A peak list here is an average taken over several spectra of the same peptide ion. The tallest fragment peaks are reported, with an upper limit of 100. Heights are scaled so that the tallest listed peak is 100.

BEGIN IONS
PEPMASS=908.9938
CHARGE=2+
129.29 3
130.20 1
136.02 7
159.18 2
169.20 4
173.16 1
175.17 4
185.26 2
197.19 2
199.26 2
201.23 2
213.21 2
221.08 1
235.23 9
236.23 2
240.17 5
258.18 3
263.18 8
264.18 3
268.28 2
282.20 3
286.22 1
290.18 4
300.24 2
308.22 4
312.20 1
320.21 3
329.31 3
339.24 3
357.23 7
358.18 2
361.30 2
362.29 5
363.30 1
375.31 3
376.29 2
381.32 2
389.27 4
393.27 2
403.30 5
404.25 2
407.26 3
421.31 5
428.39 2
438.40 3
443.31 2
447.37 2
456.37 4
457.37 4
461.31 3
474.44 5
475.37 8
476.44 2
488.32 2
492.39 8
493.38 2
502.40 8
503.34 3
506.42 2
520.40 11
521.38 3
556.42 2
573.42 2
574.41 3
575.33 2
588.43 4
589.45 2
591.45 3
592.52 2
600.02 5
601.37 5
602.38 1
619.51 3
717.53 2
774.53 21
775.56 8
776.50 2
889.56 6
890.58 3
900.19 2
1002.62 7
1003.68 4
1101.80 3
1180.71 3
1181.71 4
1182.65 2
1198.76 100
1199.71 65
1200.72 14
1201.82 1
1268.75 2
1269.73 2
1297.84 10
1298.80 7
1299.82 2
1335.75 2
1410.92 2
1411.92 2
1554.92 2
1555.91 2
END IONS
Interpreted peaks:
- y1, 175.17
- a2, 235.23
- b2, 263.18
- b3, 320.21
- y3, 361.30
- b4-H2O, 389.27
- b4, 407.26
- y4-H2O, 456.37
- y4, 474.44
- a5, 492.39
- b5-H2O, 502.40
- b5, 520.40
- b5 iso1, 521.38
- y5, 588.43
- y5 iso1, 589.45
- a6, 591.45
- y11++, 600.02
- b6-H2O, 601.37
- b6-H2O iso1, 602.38
- b6, 619.51
- y6, 717.53
- y7, 774.53
- y7 iso1, 775.56
- y8, 889.56
- y8 iso1, 890.58
- prec-H2O++, 900.19
- y9, 1002.62
- y9 iso1, 1003.68
- y10, 1101.80
- y11-H2O, 1180.71
- y11-NH3, 1181.71
- y11-NH3 iso1, 1182.65
- y11, 1198.76
- y11 iso1, 1199.71
- y12, 1297.84
- y12 iso1, 1298.80
- y15, 1554.92
- y15 iso1, 1555.91
Likeliest peptide: VYGSLVPVLDGENLSVR
Assignment confidence: secure, 99%
Alternatives: none in contention
Calculated mass: 1815.9731 Da; Backbone bonds with an ion: 14 of 16; Source protein: Beta-fructofuranosidase 1 (IVR1, P49175); Protein positions: 583-599; Species: Zea mays

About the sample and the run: Organism: Zea mays. Fragmentation: HCD. MS2 resolution: low (0.5 m/z tolerance).